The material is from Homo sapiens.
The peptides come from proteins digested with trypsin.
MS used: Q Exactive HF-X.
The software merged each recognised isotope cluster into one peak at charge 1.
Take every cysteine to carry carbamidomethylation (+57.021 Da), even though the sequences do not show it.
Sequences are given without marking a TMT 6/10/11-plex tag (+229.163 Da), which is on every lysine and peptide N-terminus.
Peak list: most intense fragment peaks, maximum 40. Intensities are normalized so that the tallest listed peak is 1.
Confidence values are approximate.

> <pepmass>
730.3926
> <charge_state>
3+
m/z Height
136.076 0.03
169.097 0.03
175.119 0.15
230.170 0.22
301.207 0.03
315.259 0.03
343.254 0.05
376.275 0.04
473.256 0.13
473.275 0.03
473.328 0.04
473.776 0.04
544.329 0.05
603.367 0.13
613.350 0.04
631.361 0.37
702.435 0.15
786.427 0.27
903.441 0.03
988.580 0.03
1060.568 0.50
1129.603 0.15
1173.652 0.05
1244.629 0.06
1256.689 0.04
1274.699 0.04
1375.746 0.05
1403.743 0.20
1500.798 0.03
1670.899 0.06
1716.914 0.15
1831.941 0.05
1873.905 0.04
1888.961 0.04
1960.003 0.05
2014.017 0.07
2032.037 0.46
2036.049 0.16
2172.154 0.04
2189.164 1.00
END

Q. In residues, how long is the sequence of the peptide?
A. It has 16 residues.

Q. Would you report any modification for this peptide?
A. No.

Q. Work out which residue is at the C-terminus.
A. R = arginine.

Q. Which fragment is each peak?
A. 175.119 y1, 230.170 whole tag, 301.207 b1, 473.256 b3, 473.275 b5(2+), 786.427 y7, 1060.568 b6, 1129.603 y10, 1173.652 b7, 1244.629 y11, 1256.689 b8-18, 1274.699 b8, 1375.746 a9, 1403.743 b9, 1500.798 b10, 1670.899 b12, 1716.914 y13, 1831.941 y14, 1888.961 y15, 2189.164 parent

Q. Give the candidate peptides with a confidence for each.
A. AGDKDDITEPAVCALR (99%)

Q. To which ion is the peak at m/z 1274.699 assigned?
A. At m/z 1274.699: b8, corresponding to the first 8 residues (AGDKDDIT), charge 1+.

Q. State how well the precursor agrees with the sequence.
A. From the calculated m/z, 730.3927, an error of -0.2 ppm follows.

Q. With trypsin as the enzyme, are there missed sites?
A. 1: after K4.

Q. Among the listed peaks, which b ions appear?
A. b1, b3, b5, b6, b7, b8, b9, b10 and b12.